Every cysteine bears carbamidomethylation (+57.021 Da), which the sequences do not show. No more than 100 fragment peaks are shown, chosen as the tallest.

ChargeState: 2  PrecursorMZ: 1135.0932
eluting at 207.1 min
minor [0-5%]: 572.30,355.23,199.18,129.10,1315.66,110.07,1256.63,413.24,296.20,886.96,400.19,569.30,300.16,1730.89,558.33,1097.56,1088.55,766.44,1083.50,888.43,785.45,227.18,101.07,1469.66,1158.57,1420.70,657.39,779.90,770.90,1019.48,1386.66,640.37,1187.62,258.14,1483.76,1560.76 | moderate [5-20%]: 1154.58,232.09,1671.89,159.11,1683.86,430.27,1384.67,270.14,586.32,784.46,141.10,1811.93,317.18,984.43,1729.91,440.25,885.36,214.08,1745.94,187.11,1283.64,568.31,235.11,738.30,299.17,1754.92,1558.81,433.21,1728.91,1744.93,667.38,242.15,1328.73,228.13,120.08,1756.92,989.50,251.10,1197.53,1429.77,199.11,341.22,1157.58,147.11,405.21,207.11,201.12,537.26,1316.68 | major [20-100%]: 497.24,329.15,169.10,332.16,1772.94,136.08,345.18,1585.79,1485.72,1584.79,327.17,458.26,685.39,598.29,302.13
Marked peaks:
101.07,imm(Q)
120.08,imm(F)
136.08,imm(Y)
141.10,PA-CO internal
169.10,PA internal
199.11,TP internal
199.18,LI-CO internal
201.12,SL internal
207.11,AY-CO internal
214.08,b3-H2O
227.18,LI internal
228.13,QV internal
232.09,b3
235.11,AY internal
242.15,IQ internal
258.14,GSL internal
270.14,TPA internal
317.18,a4
327.17,b4-H2O
329.15,y2
332.16,PAY internal
341.22,IQV internal
345.18,b4
355.23,LIQ internal
400.19,y3
430.27,a5
433.21,TPAY internal
440.25,b5-H2O
458.26,b5
497.24,y4
558.33,a6
568.31,b6-H2O
569.30,b6-NH3
586.32,b6
598.29,y5
657.39,a7
667.38,b7-H2O
685.39,b7
770.90,b15-H2O++
779.90,b15++
784.46,b8
1097.56,y9
1154.58,y10
1283.64,y11
1328.73,b13
1384.67,y12
1429.77,b14
1485.72,y13
1558.81,b15
1584.79,y14
1585.79,y14 iso1
1671.89,b16
1683.86,y15
1754.92,b17-H2O
1772.94,b17
1811.93,y16
Assignment: SGSLIQVVTTEGRTELTPAYF (99%)
PTMs: none; Elemental formula: C101H161N25O34; Precursor mass error: +3.6 ppm; Matched intensity: 78%; Cleavages seen: 17 of 20; From protein: Dihydropteridine reductase (QDPR, P09417); Protein positions: 224-244; Protein's organism: Homo sapiens; Measured neutral mass: 2268.172 Da

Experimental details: The sample comes from Homo sapiens. Sample conditions: method: Q Exactive, LC-MS/MS. Ions fragmented via HCD.